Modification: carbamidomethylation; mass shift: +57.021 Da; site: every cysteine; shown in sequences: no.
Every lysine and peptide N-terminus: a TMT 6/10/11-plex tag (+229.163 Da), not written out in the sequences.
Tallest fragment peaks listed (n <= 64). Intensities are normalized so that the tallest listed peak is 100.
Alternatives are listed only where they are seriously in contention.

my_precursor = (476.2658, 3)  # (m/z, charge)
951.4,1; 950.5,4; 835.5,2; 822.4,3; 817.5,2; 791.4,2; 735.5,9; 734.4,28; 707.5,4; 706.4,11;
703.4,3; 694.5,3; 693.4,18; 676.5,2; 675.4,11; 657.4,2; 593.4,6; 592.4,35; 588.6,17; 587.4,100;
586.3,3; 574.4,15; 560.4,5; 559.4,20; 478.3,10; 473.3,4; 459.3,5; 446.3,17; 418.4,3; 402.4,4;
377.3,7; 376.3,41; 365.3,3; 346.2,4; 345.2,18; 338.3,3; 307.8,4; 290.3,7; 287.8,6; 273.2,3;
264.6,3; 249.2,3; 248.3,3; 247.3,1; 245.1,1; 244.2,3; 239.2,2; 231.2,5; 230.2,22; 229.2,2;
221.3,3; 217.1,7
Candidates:
#1 DELFTDTK - confident, 99%
Explained intensity: 75%
Protein's organism: Mus musculus
Fragment ions: y1 = 376.3, y3 = 592.4, y4 = 693.4, b1 = 345.2, b3 = 587.4, b4 = 734.4, b5 = 835.5, b5²⁺ = 418.4, b6 = 950.5, y2-H2O = 459.3, y3-H2O = 574.4, y4-H2O = 675.4, b5-H2O = 817.5, a2 = 446.3, a3 = 559.4, a4 = 706.4, y1 13C = 377.3, b3 13C = 588.6, y3 13C = 593.4, y4-H2O 13C = 676.5, y4 13C = 694.5, b4 13C = 735.5, b6 13C = 951.4

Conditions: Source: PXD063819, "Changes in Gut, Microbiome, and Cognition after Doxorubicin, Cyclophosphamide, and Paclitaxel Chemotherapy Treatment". Source organism: Mus musculus. Mice were treated with chemotherapy (doxorubicin, cyclophosphamide and paclitaxel) to relate intestinal inflammation, gut microbiome changes and cognitive changes. Proteins were quantified in one TMT multiplex combining treated and control samples, split into basic-pH super-fractions. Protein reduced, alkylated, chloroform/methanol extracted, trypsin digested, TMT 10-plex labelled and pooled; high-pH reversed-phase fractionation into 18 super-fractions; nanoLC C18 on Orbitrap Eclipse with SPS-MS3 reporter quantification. Proteins were subjected to digestion with trypsin. Instrument | Orbitrap Eclipse. Fragments were measured at unit resolution, so match them within 0.5 m/z.